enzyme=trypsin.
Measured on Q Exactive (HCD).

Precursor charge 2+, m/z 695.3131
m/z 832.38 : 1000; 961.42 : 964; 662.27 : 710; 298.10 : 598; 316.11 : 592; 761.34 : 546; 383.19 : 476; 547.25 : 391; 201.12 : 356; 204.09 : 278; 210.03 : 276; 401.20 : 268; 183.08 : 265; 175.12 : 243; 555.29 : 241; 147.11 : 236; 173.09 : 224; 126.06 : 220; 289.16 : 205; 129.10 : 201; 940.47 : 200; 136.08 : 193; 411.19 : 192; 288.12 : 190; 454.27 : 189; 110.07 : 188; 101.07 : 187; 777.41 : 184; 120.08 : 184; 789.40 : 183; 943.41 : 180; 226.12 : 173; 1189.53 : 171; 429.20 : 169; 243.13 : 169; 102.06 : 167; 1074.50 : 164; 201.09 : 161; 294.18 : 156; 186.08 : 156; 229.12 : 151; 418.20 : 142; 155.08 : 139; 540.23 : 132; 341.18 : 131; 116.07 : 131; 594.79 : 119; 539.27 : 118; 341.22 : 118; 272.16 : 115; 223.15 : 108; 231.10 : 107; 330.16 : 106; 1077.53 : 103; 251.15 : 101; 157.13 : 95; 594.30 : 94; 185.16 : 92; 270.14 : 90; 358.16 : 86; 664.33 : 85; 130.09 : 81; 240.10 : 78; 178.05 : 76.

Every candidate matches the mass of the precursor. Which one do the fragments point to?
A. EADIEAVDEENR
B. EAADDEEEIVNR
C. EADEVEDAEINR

Pick A, EADIEAVDEENR.

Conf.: secure, 99%
Fragment ions: a1 = 102.06 | a2 = 173.09 | y1 = 175.12 | b2-H2O = 183.08 | b2 = 201.09 | internal-DI-CO = 201.12 | internal-DI = 229.12 | internal-IE = 243.13 | a3 = 288.12 | y2 = 289.16 | b3-H2O = 298.10 | b3 = 316.11 | internal-DIE = 358.16 | a4 = 401.20 | b4-H2O = 411.19 | y3 = 418.20 | b4 = 429.20 | b5-H2O = 540.23 | y4 = 547.25 | y5 = 662.27 | y6 = 761.34 | y7 = 832.38 | y8-H2O = 943.41 | y8 = 961.42 | y9 = 1074.50 | y10 = 1189.53